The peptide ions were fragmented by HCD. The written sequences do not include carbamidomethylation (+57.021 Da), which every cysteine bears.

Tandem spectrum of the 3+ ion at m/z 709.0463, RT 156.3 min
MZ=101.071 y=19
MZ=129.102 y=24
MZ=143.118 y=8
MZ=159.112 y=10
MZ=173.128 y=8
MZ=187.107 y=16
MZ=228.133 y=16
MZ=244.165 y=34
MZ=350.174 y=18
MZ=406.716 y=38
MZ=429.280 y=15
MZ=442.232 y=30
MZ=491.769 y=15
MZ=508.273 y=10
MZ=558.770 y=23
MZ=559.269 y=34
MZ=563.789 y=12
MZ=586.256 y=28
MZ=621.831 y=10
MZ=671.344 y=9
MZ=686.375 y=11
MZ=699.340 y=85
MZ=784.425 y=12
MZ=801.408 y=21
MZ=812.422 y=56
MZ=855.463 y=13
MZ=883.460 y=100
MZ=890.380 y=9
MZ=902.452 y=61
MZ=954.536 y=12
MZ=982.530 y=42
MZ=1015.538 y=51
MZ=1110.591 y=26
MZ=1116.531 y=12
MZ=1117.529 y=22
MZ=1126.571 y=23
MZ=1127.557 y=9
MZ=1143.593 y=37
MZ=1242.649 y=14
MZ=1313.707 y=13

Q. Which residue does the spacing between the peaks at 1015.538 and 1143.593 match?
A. Observed difference: 128.055. Matching residue: glutamine (Q). Residue mass: 128.059.

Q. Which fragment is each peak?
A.
  101.07 imm Q
  129.10 y1-H2O
  228.13 int(VQ)
  244.17 y2
  350.17 b7 2+
  406.72 b8 2+
  429.28 y4
  442.23 b9 2+
  491.77 b10 2+
  508.27 y9 2+
  563.79 y10-NH3 2+
  586.26 b6
  621.83 y11 2+
  671.34 a7
  686.38 y6
  699.34 b7
  784.43 a8
  801.41 y7
  812.42 b8
  855.46 a9
  883.46 b9
  902.45 y8
  954.54 a10
  982.53 b10
  1015.54 y9
  1110.59 b11
  1126.57 y10-NH3
  1143.59 y10
  1313.71 y12

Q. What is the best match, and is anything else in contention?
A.
1. RDAGEGLLAVQITDQEGKPK (99%)